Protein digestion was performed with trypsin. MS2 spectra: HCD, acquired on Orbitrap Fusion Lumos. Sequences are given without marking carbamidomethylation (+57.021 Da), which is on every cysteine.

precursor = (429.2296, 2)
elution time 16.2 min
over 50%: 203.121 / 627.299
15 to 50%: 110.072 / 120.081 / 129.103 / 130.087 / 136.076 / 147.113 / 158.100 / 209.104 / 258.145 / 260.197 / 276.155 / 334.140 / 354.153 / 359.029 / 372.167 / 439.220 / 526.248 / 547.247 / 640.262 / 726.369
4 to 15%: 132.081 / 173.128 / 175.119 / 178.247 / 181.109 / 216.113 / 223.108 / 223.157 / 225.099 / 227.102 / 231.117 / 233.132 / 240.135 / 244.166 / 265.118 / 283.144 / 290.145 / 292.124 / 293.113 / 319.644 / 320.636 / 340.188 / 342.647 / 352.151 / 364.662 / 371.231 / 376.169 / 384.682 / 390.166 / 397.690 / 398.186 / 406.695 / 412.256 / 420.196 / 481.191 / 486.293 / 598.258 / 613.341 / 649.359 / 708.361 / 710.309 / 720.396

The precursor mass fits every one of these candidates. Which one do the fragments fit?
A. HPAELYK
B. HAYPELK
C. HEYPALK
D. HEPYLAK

B, peptide HAYPELK. The number of matched b and y ions is 2 for A, 8 for B, 4 for C and 2 for D.

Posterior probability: 0.95
Fragment assignments: 136.076 [immonium Y], 129.103 [y1-H2O], 147.113 [y1], 110.072 [immonium H], 354.153 [b3-H2O], 209.104 [b2], 372.167 [b3], 130.087 [y1-NH3], 260.197 [y2], 486.293 [y4], 598.258 [b5], 181.109 [a2], 720.396 [y6], 390.166 [internal YPE], 649.359 [y5], 371.231 [y3-H2O], 340.188 [internal PEL]